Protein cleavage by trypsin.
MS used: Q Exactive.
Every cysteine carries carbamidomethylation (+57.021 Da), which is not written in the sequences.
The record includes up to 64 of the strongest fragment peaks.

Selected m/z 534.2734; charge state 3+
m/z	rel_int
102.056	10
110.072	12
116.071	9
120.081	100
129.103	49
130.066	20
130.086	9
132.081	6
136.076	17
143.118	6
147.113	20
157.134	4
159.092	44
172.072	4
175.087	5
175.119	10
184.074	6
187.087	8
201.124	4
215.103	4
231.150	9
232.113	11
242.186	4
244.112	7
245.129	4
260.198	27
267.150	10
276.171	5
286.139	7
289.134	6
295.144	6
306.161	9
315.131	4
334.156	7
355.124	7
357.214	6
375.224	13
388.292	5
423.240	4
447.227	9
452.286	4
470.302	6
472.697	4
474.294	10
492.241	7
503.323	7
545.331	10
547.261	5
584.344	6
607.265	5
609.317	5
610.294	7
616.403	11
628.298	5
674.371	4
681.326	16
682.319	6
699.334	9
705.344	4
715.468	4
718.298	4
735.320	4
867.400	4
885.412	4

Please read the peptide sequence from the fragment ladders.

Precursor m/z = 534.2734, charge = 3+, neutral mass = 1599.798 Da.

Reading from the C-terminal end, the y series starts at water plus a proton (19.018):
y1 147.113: +128.095 = K
y2 260.198: +113.085 = L/I
y3 375.224: +115.026 = D
y4 474.294: +99.070 = V
y5 545.331: +71.037 = A
y6 674.371: +129.040 = E
Step from the final y ion to the whole peptide (MH+): 926.43 = a gap, left open

b series from the N-terminal end, starting value H+ (1.007):
b2 276.171: +275.164 = a gap consistent with F + K
b3 423.240: +147.069 = F
b4 609.317: +186.077 = W

Between the cleavages of b 609.317 and y 674.371, by the precursor mass: 318.12 = a gap, left open

So far the sequence reads [gap 275.164]FW[gap 318.12]EAVDLK, with masses in place of the unread parts. Mass does not tell L from I, so L stands for either.

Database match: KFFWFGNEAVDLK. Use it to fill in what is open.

The gap of 275.164 is KF, calculated 275.163.
The gap of 318.12 is FGN, calculated 318.133.
Peptide mass: 1599.809 Da (calculated).

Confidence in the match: 90%
Matched peaks: 120.081 imm(F), 129.103 y1-H2O, 159.092 imm(W), 260.198 y2, 147.113 y1, 375.224 y3, 545.331 y5, 474.294 y4, 102.056 imm(E), 130.086 y1-NH3, 286.139 int(AVD), 357.214 y3-H2O, 609.317 b4, 276.171 b2, 423.240 b3, 674.371 y6, 242.186 y2-H2O, 315.131 int(NEA)